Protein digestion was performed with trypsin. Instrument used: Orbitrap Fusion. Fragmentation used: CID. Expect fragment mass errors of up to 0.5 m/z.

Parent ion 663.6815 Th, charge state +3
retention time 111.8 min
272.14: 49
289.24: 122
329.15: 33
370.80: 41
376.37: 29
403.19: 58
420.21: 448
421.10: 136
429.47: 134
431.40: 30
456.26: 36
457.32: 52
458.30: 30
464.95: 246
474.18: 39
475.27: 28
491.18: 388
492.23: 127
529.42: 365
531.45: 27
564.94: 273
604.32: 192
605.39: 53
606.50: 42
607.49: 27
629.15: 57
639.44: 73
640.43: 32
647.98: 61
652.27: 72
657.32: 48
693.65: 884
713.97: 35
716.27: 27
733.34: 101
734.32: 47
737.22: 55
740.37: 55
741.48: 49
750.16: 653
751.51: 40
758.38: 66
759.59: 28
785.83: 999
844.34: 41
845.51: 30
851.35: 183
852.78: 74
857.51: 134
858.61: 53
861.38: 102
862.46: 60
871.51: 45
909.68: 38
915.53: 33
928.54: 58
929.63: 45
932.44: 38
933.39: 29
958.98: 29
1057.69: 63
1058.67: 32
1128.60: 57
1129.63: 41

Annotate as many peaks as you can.
y(2) 289.24, y(3) 420.21, y(4) 491.18, y(5) 604.32, y(6) 733.34, y(7) 861.38, y(8) 932.44, b(2) 457.32, b(4) 657.32, b(5) 758.38, b(6) 857.51, b(7) 928.54, b(7)++ 464.95, b(8) 1057.69, b(8)++ 529.42, b(9) 1128.60, b(9)++ 564.94, b(11)++ 693.65, b(12)++ 750.16, b(13)++ 785.83, b(14)++ 851.35, y(2)-NH3 272.14, y(3)-NH3 403.19, y(4)-NH3 474.18, y(7)-NH3 844.34, b(4)-H2O 639.44, b(5)-H2O 740.37, y(3) M+1 421.10, y(4) M+1 492.23, y(5) M+1 605.39, y(6) M+1 734.32, b(6) M+1 858.61, y(7) M+1 862.46, y(8) M+1 933.39, b(8) M+1 1058.67, b(9) M+1 1129.63

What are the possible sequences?
* (tmt)-QVAETVAEAQELAMNR 99%